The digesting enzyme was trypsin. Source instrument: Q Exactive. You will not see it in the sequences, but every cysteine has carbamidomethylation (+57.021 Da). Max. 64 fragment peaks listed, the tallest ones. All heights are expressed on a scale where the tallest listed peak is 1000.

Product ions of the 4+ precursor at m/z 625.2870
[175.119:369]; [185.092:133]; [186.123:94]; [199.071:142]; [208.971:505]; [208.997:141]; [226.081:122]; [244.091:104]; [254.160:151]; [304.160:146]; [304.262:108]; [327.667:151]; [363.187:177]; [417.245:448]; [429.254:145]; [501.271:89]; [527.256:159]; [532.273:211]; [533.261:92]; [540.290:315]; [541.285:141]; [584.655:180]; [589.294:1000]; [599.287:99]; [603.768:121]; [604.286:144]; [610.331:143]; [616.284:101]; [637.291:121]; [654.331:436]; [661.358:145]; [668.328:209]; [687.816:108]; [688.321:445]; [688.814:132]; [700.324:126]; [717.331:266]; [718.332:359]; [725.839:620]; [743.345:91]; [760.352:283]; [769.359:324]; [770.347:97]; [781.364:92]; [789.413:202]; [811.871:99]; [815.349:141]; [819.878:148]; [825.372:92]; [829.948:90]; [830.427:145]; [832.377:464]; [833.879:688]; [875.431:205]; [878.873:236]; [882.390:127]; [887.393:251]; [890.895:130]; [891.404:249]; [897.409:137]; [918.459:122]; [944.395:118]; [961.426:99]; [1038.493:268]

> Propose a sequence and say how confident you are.
RPTGQNAGDRPGQDSENEGDLER
Est. probability: 0.99

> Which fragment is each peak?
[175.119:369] y1; [185.092:133] n/a; [186.123:94] n/a; [199.071:142] n/a; [208.971:505] n/a; [208.997:141] n/a; [226.081:122] n/a; [244.091:104] int. QD; [254.160:151] b2; [304.160:146] y2; [304.262:108] n/a; [327.667:151] b6^2+; [363.187:177] b7^2+; [417.245:448] y3; [429.254:145] n/a; [501.271:89] n/a; [527.256:159] b10^2+; [532.273:211] y4; [533.261:92] n/a; [540.290:315] b5; [541.285:141] n/a; [584.655:180] n/a; [589.294:1000] y5; [599.287:99] n/a; [603.768:121] n/a; [604.286:144] n/a; [610.331:143] n/a; [616.284:101] n/a; [637.291:121] b18^3+; [654.331:436] b6; [661.358:145] n/a; [668.328:209] b13^2+; [687.816:108] n/a; [688.321:445] n/a; [688.814:132] n/a; [700.324:126] y6-18; [717.331:266] b14-17^2+; [718.332:359] y6; [725.839:620] b14^2+; [743.345:91] n/a; [760.352:283] b15-18^2+; [769.359:324] b15^2+; [770.347:97] n/a; [781.364:92] n/a; [789.413:202] n/a; [811.871:99] n/a; [815.349:141] y7-17; [819.878:148] n/a; [825.372:92] b16-17^2+; [829.948:90] n/a; [830.427:145] n/a; [832.377:464] y7; [833.879:688] b16^2+; [875.431:205] n/a; [878.873:236] y16-17^2+; [882.390:127] b17-17^2+; [887.393:251] y16^2+; [890.895:130] b17^2+; [891.404:249] b17^2+ isotope; [897.409:137] b9; [918.459:122] n/a; [944.395:118] y8-17; [961.426:99] y8; [1038.493:268] n/a